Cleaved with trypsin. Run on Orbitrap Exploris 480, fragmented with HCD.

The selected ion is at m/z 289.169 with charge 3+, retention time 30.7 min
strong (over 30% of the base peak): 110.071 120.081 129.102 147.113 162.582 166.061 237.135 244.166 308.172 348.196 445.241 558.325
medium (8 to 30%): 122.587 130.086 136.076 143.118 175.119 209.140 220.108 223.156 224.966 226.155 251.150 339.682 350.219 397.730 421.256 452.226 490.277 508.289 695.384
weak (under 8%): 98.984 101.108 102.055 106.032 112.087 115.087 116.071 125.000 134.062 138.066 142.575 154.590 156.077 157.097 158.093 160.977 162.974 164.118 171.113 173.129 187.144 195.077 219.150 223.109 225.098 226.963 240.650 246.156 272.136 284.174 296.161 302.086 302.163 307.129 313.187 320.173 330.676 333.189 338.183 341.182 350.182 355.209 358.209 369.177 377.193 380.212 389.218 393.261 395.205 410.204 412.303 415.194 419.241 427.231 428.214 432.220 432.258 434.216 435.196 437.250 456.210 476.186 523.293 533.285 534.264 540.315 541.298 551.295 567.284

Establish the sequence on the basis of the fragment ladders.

The precursor has m/z 289.169 and charge 3+, which gives a neutral mass of 864.485 Da.

y series, reading in from the C-terminus, initial value water plus a proton (19.018):
y1 147.113: +128.095 = K
y2 244.166: +97.053 = P
y3 358.209: +114.043 = N
y4 445.241: +87.032 = S
y5 558.325: +113.084 = L/I
y6 695.384: +137.059 = H
Intact peptide (MH+) less the final y ion: 170.11 = a mass that would fit A + V, or G + L/I

b series, N-terminal end first, starting from the mass of a proton (1.007):
b2 171.113: +170.106 = a mass that would fit A + V, or G + L/I
b3 308.172: +137.059 = H
b4 421.256: +113.084 = L/I
b5 508.289: +87.033 = S
Remaining mass between the last b ion and MH+ - H2O: 339.19 = an unassigned stretch

Partial sequence: {170.106}HLSNPK. L is written for L/I.

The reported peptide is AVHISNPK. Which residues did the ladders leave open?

170.106 Da is AV, whose residues add up to 170.106.
The peptide's calculated mass is 864.482 Da.

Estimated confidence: near certain
Annotation: 101.108 (imm. K), 110.071 (imm. H), 122.587 (y2^2), 129.102 (y1-H2O), 130.086 (y1-NH3), 143.118 (a2), 147.113 (y1), 154.590 (b3^2), 171.113 (b2), 209.140 (internal VH-CO), 223.156 (internal HI-CO), 226.155 (y2-H2O), 237.135 (internal VH), 244.166 (y2), 251.150 (internal HI), 308.172 (b3), 320.173 (internal HIS-H2O), 338.183 (internal HIS), 339.682 (y6-NH3^2), 341.182 (y3-NH3), 348.196 (y6^2), 350.219 (internal VHI), 358.209 (y3), 389.218 (y7-NH3^2), 393.261 (a4), 397.730 (y7^2), 421.256 (b4), 427.231 (y4-H2O), 428.214 (y4-NH3), 437.250 (internal VHIS), 445.241 (y4), 452.226 (internal HISN), 490.277 (b5-H2O), 508.289 (b5), 540.315 (y5-H2O), 541.298 (y5-NH3), 558.325 (y5), 695.384 (y6)